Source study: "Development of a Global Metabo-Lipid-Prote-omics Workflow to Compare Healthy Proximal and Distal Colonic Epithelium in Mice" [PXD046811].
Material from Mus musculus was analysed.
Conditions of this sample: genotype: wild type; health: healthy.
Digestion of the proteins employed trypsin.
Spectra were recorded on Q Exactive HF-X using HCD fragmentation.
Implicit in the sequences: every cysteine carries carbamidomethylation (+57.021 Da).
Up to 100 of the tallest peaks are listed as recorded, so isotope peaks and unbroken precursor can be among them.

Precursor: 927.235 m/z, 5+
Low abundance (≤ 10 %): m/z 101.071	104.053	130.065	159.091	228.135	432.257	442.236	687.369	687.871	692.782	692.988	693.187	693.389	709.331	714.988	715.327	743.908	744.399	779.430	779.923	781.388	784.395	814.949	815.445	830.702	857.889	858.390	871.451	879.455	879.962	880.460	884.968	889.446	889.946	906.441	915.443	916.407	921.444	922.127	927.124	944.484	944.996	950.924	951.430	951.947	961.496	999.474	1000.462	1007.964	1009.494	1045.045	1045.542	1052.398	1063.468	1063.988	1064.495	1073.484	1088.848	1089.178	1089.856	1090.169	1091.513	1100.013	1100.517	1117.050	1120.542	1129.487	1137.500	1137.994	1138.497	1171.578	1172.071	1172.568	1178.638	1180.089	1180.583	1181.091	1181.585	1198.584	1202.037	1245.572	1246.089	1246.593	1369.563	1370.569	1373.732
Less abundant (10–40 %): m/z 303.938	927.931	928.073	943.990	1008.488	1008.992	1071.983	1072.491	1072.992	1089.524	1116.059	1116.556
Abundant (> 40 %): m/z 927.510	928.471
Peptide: QREEQLVSFDSHEEWNQMQSQEEEAAITEQDLELIKER (confidence 99%)
Formula: C195H303N55O74S
Theoretical neutral mass: 4631.1358 Da
Share of listed intensity explained: 38%
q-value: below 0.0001
Protein: Syntaxin-12 (Stx12, Q9ER00)
Residues: 147-184
Protein's organism: Mus musculus
Stretches of unproven order: Q1-L6, S8-E14, N16-Q17, S20-E22, T28-I35, K36-R38
What each peak is:
a1: 101.071
Imm-M: 104.053
Imm-W: 159.091
y3: 432.257
b7^2: 442.236
y11^2: 687.369
y11^2 M+1: 687.871
b17^3: 714.988
b17^3 M+1: 715.327
y12^2: 743.908
y13^2: 779.430
b6: 784.395
y14^2: 814.949
y14^2 M+1: 815.445
b14^2: 857.889
b14^2 M+1: 858.390
y16^2: 943.990
y16^2 M+1: 944.484
b15^2: 950.924
b15^2 M+1: 951.430
b17-17^2: 1063.468
b17^2: 1071.983
b17^2 M+1: 1072.491
b17^2 M+2: 1072.992
y19^2: 1116.059
y19^2 M+1: 1116.556
y19^2 M+2: 1117.050
b18^2: 1137.500
b18^2 M+1: 1137.994
b18^2 M+2: 1138.497
y20-17^2: 1171.578
y20-17^2 M+1: 1172.071
y20-17^2 M+2: 1172.568
y20^2: 1180.089
y20^2 M+1: 1180.583
y20^2 M+2: 1181.091
y20^2 M+3: 1181.585
y11: 1373.732